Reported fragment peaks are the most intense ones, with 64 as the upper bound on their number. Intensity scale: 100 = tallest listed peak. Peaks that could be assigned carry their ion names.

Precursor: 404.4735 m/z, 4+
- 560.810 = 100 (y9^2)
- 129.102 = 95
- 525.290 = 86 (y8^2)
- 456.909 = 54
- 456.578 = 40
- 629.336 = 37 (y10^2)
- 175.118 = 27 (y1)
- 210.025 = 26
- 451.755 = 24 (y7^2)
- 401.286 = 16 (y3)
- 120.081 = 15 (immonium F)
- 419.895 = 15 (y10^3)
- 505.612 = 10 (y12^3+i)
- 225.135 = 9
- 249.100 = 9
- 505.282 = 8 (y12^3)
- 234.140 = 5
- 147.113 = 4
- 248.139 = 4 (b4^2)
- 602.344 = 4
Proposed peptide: TKQHAFTREDLLR, probability 0.99
Modifications: none; Chemical formula: C70H115N23O21; Precursor error: +0.7 ppm; Matched intensity: 58%; Bonds covered: 7 of 12; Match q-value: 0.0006; Taxon: Pseudomonas putida; Residues the ladder does not order: K2-Q3, T7-D10

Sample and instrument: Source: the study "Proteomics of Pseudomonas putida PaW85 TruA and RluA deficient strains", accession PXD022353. Sample species: Pseudomonas putida KT2440. Conditions of this sample: strain: PaW85 (KT2440 isogenic); material: whole cells; genotype: rluA deletion; medium: M9 glucose + casamino acids; time: mid-log phase. Protease for the digest: trypsin. Analysis was carried out on LTQ Orbitrap XL.